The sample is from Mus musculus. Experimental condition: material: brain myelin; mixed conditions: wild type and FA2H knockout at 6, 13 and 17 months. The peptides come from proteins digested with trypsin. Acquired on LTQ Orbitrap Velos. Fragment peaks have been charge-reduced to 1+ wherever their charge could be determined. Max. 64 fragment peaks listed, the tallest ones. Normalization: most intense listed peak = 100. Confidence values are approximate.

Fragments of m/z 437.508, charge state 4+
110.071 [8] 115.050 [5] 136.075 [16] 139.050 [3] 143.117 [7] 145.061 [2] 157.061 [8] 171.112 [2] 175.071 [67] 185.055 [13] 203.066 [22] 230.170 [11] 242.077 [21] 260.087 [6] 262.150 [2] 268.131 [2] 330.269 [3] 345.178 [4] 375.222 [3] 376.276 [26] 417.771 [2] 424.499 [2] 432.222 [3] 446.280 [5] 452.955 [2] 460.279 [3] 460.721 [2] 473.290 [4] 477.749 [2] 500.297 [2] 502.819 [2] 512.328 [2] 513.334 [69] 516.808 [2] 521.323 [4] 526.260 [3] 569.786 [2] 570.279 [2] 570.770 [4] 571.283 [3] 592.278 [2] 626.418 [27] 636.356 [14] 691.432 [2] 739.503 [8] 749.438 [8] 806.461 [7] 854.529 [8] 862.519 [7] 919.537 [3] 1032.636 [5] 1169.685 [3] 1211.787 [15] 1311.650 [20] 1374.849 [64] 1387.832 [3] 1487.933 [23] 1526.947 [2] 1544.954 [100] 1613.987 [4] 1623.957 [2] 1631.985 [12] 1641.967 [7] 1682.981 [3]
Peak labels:
m/z 376.28: y1 +K(tmt)
m/z 513.33: y2 +H
m/z 626.42: y3 +L
m/z 739.50: y4 +L
m/z 854.53: y5 +D
m/z 1211.79: y6 +K(tmt)
m/z 1374.85: y7 +Y
m/z 1487.93: y8 +L
m/z 1544.95: y9 +G
m/z 1631.99: y10 +S
m/z 203.07: b2 +DS
m/z 260.09: b3 +G
m/z 1526.95: y9-H2O
m/z 1613.99: y10-H2O
m/z 185.06: b2-H2O
m/z 242.08: b3-H2O
m/z 175.07: a2
m/z 143.12: internal GL-CO
m/z 145.06: internal SG
m/z 171.11: internal GL
m/z 473.29: internal K(tmt)D
m/z 636.36: internal YK(tmt)D
m/z 691.43: internal GLYK(tmt)
m/z 749.44: internal LYK(tmt)D
m/z 110.07: immonium H
m/z 136.08: immonium Y
m/z 230.17: intact tag
Best candidate: DSGLYK(tmt)DLLHK(tmt) - 99%
Calculated mass: 1746.0082 Da
Bond coverage: 10 of 10
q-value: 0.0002
Protein: Sodium-dependent phosphate transporter 2 (Slc20a2, Q80UP8)
Location: 350-360
Protein's organism: Mus musculus
Stretches of unproven order: none